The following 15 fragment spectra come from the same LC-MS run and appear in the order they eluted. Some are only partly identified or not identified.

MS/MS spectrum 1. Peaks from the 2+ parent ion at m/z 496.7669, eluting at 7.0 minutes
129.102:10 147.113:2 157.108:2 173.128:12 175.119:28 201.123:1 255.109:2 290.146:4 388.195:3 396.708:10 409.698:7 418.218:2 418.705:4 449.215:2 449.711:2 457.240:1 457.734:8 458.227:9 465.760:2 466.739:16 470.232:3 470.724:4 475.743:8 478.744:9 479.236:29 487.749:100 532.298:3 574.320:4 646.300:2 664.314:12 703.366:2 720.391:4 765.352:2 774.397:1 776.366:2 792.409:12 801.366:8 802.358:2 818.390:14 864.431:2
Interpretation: SIKGTETEK (confidence 0.90)
Chemical formula: C41H73N11O17; Theoretical neutral mass: 991.5186 Da; Source protein: Rubrerythrin (Amuc_2072, B2UPB0)
Identified fragments: 147.113 y1; 664.314 y6; 792.409 y7; 396.708 y7++; 201.123 b2; 129.102 y1-H2O; 646.300 y6-H2O; 774.397 y7-H2O; 388.195 y7-NH3++; 173.128 a2

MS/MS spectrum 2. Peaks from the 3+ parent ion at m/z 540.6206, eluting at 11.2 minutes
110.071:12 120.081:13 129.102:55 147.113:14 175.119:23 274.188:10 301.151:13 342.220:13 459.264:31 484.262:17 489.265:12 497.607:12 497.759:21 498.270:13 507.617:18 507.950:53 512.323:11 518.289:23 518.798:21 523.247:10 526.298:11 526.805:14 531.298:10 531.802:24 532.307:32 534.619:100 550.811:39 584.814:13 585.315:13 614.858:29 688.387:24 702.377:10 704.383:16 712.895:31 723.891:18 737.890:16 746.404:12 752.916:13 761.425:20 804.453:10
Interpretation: EDFKARVEGGKEVR (confidence 0.90)
Chemical formula: C69H114N22O23; Theoretical neutral mass: 1618.8427 Da; Source protein: Tyrosine--tRNA ligase (Amuc_0140, B2ULU0)
Identified fragments: 175.119 y1; 274.188 y2; 550.811 y10++; 614.858 y11++; 688.387 y12++; 459.264 y12+++; 497.607 y13+++; 534.619 prec-H2O+++; 120.081 F immonium

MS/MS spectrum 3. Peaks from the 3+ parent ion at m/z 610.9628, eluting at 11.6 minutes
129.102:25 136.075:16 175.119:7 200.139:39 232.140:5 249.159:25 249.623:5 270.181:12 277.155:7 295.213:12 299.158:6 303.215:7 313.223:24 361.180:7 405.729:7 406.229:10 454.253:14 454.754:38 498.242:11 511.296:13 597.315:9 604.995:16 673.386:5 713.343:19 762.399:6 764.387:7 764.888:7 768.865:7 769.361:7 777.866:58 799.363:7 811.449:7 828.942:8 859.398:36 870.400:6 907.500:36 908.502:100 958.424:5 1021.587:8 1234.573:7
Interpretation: LYEGNREVASDVHEGR (confidence 0.99)
Chemical formula: C76H119N25O28; Theoretical neutral mass: 1829.8656 Da; Source protein: Alpha-N-acetylglucosaminidase (Amuc_1220, B2URG0)
Identified fragments: 175.119 y1; 232.140 y2; 361.180 y3; 498.242 y4; 249.623 y4++; 597.315 y5; 299.158 y5++; 799.363 y7; 870.400 y8; 713.343 y13++; 777.866 y14++; 859.398 y15++; 277.155 b2; 1234.573 b11; 768.865 y14-H2O++; 769.361 y14-NH3++; 249.159 a2; 136.075 Y immonium

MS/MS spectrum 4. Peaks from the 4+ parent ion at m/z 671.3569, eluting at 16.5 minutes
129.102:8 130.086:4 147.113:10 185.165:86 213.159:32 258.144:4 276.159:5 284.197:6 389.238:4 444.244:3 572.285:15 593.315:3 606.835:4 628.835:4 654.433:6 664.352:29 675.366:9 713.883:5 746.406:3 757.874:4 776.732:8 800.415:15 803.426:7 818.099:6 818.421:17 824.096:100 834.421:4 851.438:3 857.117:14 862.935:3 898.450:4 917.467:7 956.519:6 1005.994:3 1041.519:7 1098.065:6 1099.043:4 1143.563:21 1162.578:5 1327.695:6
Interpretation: LVAATDAERLKKQDPENGAGSAALEK (confidence 0.99)
Chemical formula: C113H192N34O41; Theoretical neutral mass: 2681.3984 Da; Source protein: Uncharacterized protein (Amuc_1473, B2UL22)
Identified fragments: 147.113 y1; 276.159 y2; 389.238 y3; 675.366 y7; 746.406 y8; 803.426 y9; 917.467 y10; 1143.563 y12; 572.285 y12++; 757.874 y15++; 956.519 y18++; 776.732 y22+++; 800.415 y23+++; 824.096 y24+++; 857.117 y25+++; 213.159 b2; 284.197 b3; 129.102 y1-H2O; 130.086 y1-NH3; 258.144 y2-H2O; 185.165 a2

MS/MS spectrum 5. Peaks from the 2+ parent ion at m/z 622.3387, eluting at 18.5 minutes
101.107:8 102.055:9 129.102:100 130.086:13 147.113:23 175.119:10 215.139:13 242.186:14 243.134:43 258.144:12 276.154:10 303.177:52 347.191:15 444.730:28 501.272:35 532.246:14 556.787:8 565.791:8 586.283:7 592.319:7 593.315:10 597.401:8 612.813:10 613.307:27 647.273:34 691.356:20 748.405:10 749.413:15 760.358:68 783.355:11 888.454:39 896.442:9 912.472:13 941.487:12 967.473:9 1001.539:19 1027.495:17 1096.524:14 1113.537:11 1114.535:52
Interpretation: LEIKLDNDQR (confidence 0.99)
Chemical formula: C52H90N16O19; Theoretical neutral mass: 1242.6568 Da; Source protein: Non-specific serine/threonine protein kinase (Amuc_1769, B2UMN1)
Identified fragments: 175.119 y1; 303.177 y2; 532.246 y4; 647.273 y5; 760.358 y6; 888.454 y7; 444.730 y7++; 1001.539 y8; 501.272 y8++; 565.791 y9++; 243.134 b2; 597.401 b5; 941.487 b8; 556.787 y9-H2O++; 215.139 a2; 242.186 internal-IK; 101.107 K immonium; 102.055 E immonium

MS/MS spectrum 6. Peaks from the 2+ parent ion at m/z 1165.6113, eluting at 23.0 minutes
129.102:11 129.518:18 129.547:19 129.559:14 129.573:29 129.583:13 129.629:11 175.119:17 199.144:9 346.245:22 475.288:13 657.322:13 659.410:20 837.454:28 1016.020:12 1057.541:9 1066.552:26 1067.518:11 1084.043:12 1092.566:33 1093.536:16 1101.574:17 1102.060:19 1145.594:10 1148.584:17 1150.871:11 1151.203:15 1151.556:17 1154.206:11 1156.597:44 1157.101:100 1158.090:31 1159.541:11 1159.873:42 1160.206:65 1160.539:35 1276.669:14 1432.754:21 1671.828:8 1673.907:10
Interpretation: VVTANGDQLGVMNTRDALEKAK (confidence 0.90)
Chemical formula: C97H168N30O34S; Theoretical neutral mass: 2329.2060 Da; Source protein: Translation initiation factor IF-3 (infC, B2UMJ5)
Identified fragments: 346.245 y3; 475.288 y4; 659.410 y6; 1276.669 y11; 1432.754 y13; 1673.907 y15; 837.454 y15++; 1016.020 y19++; 1066.552 y20++; 199.144 b2; 657.322 b7; 1671.828 b16; 1092.566 b21++; 129.102 y1-H2O; 1057.541 y20-H2O++; 1084.043 b21-NH3++; 1156.597 prec-H2O++; 1157.101 prec-NH3++

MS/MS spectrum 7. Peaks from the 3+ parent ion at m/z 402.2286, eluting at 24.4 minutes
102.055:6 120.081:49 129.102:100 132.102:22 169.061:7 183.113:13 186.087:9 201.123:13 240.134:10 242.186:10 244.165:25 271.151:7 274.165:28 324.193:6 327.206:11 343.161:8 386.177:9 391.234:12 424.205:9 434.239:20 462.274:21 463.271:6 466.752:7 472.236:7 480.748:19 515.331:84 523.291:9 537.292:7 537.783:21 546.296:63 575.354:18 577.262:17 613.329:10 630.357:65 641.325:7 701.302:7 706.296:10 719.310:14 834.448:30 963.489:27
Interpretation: LKEGFDNRLL (confidence 0.99)
Chemical formula: C54H89N15O16; Theoretical neutral mass: 1203.6612 Da; Source protein: Glycosyl transferase family 8 (Amuc_0753, B2UQ54)
Identified fragments: 132.102 y1; 515.331 y4; 630.357 y5; 834.448 y7; 963.489 y8; 546.296 y9++; 242.186 b2; 480.748 b8++; 537.292 b9++; 613.329 y5-NH3; 537.783 y9-NH3++; 472.236 b8-NH3++; 271.151 internal-NR; 386.177 internal-DNR; 102.055 E immonium; 120.081 F immonium

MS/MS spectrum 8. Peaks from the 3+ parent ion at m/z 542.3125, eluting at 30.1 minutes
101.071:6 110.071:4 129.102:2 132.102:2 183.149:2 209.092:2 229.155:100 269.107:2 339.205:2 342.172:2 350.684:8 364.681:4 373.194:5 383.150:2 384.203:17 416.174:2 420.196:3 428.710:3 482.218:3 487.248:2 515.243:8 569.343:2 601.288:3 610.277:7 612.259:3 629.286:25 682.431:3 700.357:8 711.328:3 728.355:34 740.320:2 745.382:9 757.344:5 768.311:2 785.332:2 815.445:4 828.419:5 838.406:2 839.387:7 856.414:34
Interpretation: LREIGIQPDVIICR (confidence 0.60) / something unlisted (confidence 0.40)
Identified fragments: 815.445 y7; 569.343 b5; 682.431 b6; 101.071 Q immonium
Apparently also in the isolation window: VFHMNVQPL, charge 2, m/z 542.78; its peaks: 132.102 y1; 229.155 y2; 384.203 b3; 515.243 b4; 629.286 b5; 728.355 b6; 856.414 b7

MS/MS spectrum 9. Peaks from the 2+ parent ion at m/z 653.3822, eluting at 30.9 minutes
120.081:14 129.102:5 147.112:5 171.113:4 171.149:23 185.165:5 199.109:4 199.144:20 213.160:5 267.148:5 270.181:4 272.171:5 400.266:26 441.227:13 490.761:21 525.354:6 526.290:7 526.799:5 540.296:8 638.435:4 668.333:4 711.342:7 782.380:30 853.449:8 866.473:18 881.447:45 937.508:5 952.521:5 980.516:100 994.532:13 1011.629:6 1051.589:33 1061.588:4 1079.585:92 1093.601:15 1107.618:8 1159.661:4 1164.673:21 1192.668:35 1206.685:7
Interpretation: FFNLTRLPAVK (confidence 0.55) / LLEKQREYVK (confidence 0.15) / something unlisted (confidence 0.30)
Different peptides fit this precursor.
Identified fragments for the leading candidate: 147.112 y1; 1011.629 y9; 1159.661 b10; 129.102 y1-H2O; 267.148 a2; 120.081 F immonium

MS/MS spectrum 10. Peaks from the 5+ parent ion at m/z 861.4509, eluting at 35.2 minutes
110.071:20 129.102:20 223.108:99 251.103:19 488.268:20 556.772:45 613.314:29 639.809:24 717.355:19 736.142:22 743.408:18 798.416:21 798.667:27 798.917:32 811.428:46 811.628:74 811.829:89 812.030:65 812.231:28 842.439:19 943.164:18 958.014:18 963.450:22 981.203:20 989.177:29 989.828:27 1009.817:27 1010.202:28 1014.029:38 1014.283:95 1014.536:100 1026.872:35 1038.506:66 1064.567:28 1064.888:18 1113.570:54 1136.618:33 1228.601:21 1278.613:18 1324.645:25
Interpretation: SYPEKEIAGHIIGYVGSKGKLPTGPINHMDPLWEQVEGR (confidence 0.60) / something unlisted (confidence 0.40)
Identified fragments: 717.355 y6; 1113.570 y9; 1228.601 y10; 1038.506 y18++; 989.177 y27+++; 1026.872 y28+++; 1064.567 y29+++; 811.428 y37^5; 251.103 b2; 556.772 b10++; 613.314 b11++; 743.408 b21+++; 223.108 a2; 110.071 H immonium; 811.628 y37^5 iso1; 811.829 y37^5 iso2; 812.030 y37^5 iso3

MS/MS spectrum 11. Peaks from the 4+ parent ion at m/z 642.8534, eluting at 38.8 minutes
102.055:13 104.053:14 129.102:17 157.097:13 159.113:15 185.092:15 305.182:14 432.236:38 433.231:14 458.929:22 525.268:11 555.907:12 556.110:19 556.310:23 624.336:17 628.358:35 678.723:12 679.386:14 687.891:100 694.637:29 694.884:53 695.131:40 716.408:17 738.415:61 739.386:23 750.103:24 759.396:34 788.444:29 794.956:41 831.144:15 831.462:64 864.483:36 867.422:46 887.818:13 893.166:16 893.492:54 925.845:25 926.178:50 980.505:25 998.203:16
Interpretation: IPADQVDQLLTPIFDREAIKSAK (confidence 0.90)
Chemical formula: C115H190N30O36; Theoretical neutral mass: 2567.3959 Da; Source protein: Pyruvate, phosphate dikinase (Amuc_1974, B2UNS1)
Identified fragments: 305.182 y3; 687.891 y12++; 458.929 y12+++; 738.415 y13++; 794.956 y14++; 525.268 b5; 624.336 b6; 867.422 b8; 980.505 b9; 129.102 y1-H2O; 102.055 E immonium

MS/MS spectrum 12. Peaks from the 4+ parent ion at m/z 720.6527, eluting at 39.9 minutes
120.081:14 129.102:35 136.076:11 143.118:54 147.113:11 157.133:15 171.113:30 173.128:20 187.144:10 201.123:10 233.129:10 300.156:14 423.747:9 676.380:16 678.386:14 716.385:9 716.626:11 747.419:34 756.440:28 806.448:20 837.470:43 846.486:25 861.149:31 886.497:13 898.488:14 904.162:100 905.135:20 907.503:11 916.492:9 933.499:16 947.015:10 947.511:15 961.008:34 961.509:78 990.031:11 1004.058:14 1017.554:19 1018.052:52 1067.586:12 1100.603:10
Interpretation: AVEAPLRQLACNAGREGALIVANVKGMK (confidence 0.90)
Chemical formula: C123H215N39O36S2; Theoretical neutral mass: 2878.5633 Da; Source protein: Chaperonin GroEL (groEL, B2UKV8)
Identified fragments: 147.113 y1; 676.380 y6; 747.419 y7; 846.486 y8; 423.747 y8++; 171.113 b2; 300.156 b3; 961.008 b19++; 1017.554 b20++; 806.448 b24+++; 129.102 y1-H2O; 143.118 a2; 716.385 prec-NH3++++; 961.509 b19++ iso1

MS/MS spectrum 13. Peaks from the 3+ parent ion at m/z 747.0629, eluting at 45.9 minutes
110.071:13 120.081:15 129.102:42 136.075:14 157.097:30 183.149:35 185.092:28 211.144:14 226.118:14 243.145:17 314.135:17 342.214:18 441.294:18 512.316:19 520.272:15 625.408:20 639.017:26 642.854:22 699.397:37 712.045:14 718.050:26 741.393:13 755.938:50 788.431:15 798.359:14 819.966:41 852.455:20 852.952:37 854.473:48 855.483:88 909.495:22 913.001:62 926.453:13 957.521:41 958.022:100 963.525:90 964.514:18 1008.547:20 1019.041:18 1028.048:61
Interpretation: SPETDAQLIAENVAVQLERR (confidence 0.90)
Chemical formula: C94H159N29O34; Theoretical neutral mass: 2238.1604 Da; Source protein: Small ribosomal subunit protein uS3 (rpsC, B2UMT3)
Identified fragments: 642.854 y11++; 699.397 y12++; 755.938 y13++; 819.966 y14++; 855.483 y15++; 913.001 y16++; 963.525 y17++; 1028.048 y18++; 718.050 y19+++; 185.092 b2; 314.135 b3; 1019.041 y18-H2O++; 157.097 a2
Apparently also in the isolation window: NKVVAINDLTPIETIAHLLKYDSTQGK, charge 4, m/z 746.17; its peaks: 243.145 b2; 342.214 b3; 512.316 b5; 520.272 y5; 625.408 b6; 798.359 y7; 854.473 b8; 926.453 y8

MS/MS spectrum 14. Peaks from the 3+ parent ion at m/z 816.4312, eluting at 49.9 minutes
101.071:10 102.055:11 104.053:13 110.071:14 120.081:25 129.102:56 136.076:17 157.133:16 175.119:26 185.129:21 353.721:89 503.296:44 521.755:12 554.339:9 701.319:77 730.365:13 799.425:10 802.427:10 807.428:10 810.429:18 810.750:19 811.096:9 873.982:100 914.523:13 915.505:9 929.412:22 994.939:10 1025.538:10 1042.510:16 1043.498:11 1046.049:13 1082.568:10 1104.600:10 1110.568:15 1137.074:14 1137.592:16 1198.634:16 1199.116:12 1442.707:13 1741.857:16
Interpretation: AREAASDPMLLATDLADYLVRR (confidence 0.90)
Chemical formula: C105H175N31O34S; Theoretical neutral mass: 2446.2638 Da; Source protein: Argininosuccinate lyase (argH, B2UQD9)
Identified fragments: 175.119 y1; 353.721 y5++; 503.296 y8++; 873.982 y15++; 1046.049 y19++; 1110.568 y20++; 701.319 b7; 929.412 b9; 1042.510 b10; 521.755 b10++; 1442.707 b14; 1741.857 b17; 1137.074 b21++; 1137.592 b11-H2O; 810.429 prec-H2O+++; 810.750 prec-NH3+++; 157.133 internal-LA-CO; 185.129 internal-LA; 102.055 E immonium; 104.053 M immonium; 136.076 Y immonium

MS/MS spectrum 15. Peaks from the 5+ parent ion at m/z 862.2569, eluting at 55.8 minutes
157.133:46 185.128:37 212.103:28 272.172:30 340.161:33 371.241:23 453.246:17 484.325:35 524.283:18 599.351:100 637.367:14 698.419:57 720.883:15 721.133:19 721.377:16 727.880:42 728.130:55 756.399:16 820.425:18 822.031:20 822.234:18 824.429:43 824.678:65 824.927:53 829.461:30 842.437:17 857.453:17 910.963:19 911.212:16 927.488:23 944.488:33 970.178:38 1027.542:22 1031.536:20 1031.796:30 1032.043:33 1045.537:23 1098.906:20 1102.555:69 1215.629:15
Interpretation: IAPNQLAIIASGRMTNEELYMVRHLAAQIGTDMVDIVPR (confidence 0.90)
Chemical formula: C187H312N54O56S3; Theoretical neutral mass: 4306.2388 Da; Source protein: Ferredoxin (Amuc_1611, B2ULY7)
Identified fragments: 272.172 y2; 371.241 y3; 484.325 y4; 599.351 y5; 698.419 y6; 829.461 y7; 944.488 y8; 1045.537 y9; 1102.555 y10; 185.128 b2; 524.283 b5; 637.367 b6; 1031.536 b28+++; 157.133 a2; 212.103 internal-PN; 340.161 internal-PNQ; 453.246 internal-PNQL

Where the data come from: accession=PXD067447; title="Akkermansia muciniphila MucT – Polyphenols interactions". The sample material stems from Akkermansia muciniphila ATCC BAA-835. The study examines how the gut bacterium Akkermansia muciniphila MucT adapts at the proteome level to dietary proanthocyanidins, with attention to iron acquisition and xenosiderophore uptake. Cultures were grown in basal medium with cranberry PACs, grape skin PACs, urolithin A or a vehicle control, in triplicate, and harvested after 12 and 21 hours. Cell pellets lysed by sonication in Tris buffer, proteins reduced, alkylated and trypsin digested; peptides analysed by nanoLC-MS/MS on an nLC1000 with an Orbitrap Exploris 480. Experimental condition: strain: MucT (ATCC BAA-835); material: cells; medium: basal medium; treatment: vehicle control; time: 21 h. The digestion used trypsin. For these measurements the instrument was Orbitrap Exploris 480 and fragmentation was done by HCD.